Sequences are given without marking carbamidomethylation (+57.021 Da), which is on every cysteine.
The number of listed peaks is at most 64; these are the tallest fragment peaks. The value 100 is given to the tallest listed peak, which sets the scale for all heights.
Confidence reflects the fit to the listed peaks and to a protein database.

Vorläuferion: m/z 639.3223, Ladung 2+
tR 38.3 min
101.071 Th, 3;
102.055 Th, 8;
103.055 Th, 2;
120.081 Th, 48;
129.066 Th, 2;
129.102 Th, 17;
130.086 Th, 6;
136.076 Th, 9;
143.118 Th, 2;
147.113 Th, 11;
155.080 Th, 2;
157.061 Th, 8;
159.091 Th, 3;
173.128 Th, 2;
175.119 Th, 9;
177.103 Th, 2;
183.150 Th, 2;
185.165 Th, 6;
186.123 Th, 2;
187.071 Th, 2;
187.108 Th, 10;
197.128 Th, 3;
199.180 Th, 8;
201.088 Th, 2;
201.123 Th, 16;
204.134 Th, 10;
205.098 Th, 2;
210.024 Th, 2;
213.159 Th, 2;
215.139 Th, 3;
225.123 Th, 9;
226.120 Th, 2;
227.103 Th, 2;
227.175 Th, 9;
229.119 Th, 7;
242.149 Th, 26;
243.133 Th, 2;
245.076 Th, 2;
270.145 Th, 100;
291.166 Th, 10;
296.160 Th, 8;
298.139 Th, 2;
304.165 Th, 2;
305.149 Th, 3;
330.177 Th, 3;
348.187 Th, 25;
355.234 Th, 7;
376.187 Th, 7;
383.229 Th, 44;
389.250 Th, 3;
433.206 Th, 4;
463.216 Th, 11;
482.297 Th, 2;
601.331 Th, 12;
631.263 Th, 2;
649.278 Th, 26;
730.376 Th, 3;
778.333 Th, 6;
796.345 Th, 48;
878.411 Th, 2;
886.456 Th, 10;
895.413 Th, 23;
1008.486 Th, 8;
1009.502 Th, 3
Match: (ac)-NILVFGEDGSGK, 0.99
Modifications: acetylation on the N-terminus; Molecular formula: C56H88N14O20; Monoisotopic mass: 1276.6299 Da; Bond coverage: 10 of 11; Observed mass: 1276.630 Da
What each peak is:
* 270.15 = b2
* 796.35 = y8
* 120.08 = imm F
* 383.23 = b3
* 649.28 = y7
* 242.15 = a2
* 348.19 = y4
* 895.41 = y9
* 129.10 = y1-H2O
* 463.22 = y5
* 147.11 = y1
* 204.13 = y2
* 291.17 = y3
* 187.11 = y2-NH3
* 227.18 = int. IL
* 199.18 = int. IL-CO
* 157.06 = b1
* 102.06 = imm E
* 355.23 = a3
* 778.33 = y8-H2O
* 185.17 = int. LV-CO
* 130.09 = y1-NH3
* 433.21 = int. VFGE
* 330.18 = y4-H2O
* 304.17 = int. VFG
* 187.07 = int. GE
* 186.12 = y2-H2O
* 245.08 = int. ED
* 482.30 = b4
* 213.16 = int. LV
* 129.07 = a1
* 177.10 = int. FG-CO
* 205.10 = int. FG
* 631.26 = y7-H2O

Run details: Material from Homo sapiens was analysed. Conditions of this sample: run type: fraction series; material: post-mortem brain tissue; clinical group: dementia; fraction: ERLIC fraction 12. Peptides were generated by digestion with trypsin. Note that fragmentation was by HCD.